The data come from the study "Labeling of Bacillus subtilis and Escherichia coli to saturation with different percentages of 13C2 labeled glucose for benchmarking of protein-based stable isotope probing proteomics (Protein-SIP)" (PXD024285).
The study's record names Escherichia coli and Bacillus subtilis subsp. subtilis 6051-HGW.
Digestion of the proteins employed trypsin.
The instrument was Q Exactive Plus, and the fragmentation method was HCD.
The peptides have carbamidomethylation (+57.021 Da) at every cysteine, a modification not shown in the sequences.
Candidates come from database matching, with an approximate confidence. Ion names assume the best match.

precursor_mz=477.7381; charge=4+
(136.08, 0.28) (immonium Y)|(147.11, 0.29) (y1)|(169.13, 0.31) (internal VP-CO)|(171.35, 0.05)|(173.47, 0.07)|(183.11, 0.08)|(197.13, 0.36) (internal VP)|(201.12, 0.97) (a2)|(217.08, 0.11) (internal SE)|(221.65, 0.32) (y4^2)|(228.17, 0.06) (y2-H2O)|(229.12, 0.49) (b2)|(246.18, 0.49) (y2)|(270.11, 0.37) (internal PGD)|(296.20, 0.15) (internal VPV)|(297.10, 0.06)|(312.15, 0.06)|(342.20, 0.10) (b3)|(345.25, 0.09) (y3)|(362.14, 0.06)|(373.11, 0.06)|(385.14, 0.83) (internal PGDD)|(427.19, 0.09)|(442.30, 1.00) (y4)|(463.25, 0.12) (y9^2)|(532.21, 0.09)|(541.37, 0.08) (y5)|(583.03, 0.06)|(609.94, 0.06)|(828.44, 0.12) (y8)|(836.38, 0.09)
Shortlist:
- DLLSEYDFPGDDVPVVK - 99%
Calculated mass: 1906.9200 Da
Mass error: +1.7 ppm
Matched intensity: 88%
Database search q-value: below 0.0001
Source protein: Elongation factor Tu (tuf, P33166)
Taxon: Bacillus subtilis
Precursor neutral mass: 1906.923 Da